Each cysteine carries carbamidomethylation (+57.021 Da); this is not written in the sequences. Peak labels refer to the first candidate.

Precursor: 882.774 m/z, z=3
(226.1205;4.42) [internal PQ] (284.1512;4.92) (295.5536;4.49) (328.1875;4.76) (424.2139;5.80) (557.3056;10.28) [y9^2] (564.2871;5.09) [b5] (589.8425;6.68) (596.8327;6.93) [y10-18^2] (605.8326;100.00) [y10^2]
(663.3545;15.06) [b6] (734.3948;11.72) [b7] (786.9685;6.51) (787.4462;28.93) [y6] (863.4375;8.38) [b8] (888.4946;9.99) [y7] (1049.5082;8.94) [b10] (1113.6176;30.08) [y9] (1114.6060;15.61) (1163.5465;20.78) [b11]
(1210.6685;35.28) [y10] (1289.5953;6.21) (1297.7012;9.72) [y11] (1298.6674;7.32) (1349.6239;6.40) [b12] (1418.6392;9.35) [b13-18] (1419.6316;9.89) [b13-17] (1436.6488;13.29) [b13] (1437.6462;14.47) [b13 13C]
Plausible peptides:
#1 VQQAHVAEADNWSPPQTPALW(+31.99)IR (80%)
#2 none of these (20%)

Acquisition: The study covers Ramazzottius varieornatus and Hypsibius exemplaris. Recorded for this sample: material: storage cells; treatment: starved 48 h. The digestion used trypsin. The fragmentation method was HCD, and the measurements were made on Orbitrap Exploris 480.